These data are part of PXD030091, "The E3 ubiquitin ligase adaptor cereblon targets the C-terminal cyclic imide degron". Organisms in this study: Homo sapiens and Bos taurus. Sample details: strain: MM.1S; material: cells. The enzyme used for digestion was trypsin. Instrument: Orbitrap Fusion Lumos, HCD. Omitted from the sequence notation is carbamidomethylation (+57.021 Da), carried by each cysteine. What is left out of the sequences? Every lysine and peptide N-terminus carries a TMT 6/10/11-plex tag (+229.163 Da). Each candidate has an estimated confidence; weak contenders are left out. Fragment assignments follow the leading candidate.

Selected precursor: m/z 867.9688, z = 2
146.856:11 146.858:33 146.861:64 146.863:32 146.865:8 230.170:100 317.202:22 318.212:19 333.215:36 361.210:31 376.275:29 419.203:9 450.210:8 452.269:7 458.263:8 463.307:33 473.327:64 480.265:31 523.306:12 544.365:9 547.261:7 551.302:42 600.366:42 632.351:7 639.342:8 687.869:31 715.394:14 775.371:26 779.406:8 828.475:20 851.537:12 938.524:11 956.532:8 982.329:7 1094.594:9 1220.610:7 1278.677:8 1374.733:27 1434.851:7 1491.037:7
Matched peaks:
intact tag 230.170
a_1 333.215
b_1 361.210
y_1 376.275
int PPSH 419.203
int PSHQ 450.210
b_2 458.263
y_2 463.307
int PPSHQ 547.261
y_3 600.366
y_9^2 639.342
y_10^2 687.869
y_4 715.394
b_5 779.406
y_5 828.475
y_6-H2O 938.524
y_6 956.532
y_10 1374.733
Proposed peptides: {"MPPSHQLDHSK": "99%"}
Modifications: only the fixed ones
Elemental formula: C70[13C]8H125N19[15N]2O21S
Calculated mass: 1733.9289 Da
Explained intensity: 49%
Cleavages seen: 8 of 10
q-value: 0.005
Measured neutral mass: 1733.923 Da
Residues the ladder does not order: P3-H5